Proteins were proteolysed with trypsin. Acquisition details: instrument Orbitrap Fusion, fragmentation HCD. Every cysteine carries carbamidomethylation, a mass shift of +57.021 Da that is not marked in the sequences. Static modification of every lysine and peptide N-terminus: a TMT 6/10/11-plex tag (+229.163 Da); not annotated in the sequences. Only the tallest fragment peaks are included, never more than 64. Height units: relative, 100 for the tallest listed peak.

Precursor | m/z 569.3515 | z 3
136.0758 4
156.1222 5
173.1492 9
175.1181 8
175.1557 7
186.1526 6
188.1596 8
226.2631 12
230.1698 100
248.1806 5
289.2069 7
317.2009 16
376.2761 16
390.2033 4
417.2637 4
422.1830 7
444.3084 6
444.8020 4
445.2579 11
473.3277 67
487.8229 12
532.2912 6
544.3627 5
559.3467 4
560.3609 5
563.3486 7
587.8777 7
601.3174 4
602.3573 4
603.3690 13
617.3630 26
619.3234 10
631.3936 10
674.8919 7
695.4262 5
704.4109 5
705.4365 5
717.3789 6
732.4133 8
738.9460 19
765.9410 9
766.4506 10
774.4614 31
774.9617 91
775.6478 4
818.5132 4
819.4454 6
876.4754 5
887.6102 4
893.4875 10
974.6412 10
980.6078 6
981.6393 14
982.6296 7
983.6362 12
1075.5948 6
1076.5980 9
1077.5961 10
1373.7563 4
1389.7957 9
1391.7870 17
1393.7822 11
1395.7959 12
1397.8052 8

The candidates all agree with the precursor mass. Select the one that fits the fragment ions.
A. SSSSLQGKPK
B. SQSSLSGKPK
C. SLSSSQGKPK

Answer: B
The number of matched b and y ions is 9 for A, 18 for B and 9 for C.

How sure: 99%
Fragment ions: 376.2761 y1+, 473.3277 y2+, 887.6102 y4+, 444.3084 y4++, 974.6412 y5+, 487.8229 y5++, 544.3627 y6++, 587.8777 y7++, 631.3936 y8++, 695.4262 y9++, 317.2009 b1+, 445.2579 b2+, 532.2912 b3+, 619.3234 b4+, 732.4133 b5+, 819.4454 b6+, 876.4754 b7+, 617.3630 b8++, 601.3174 b4-H2O+, 289.2069 a1+, 417.2637 a2+, 704.4109 a5+, 563.3486 p-H2O+++, 230.1698 cleaved tag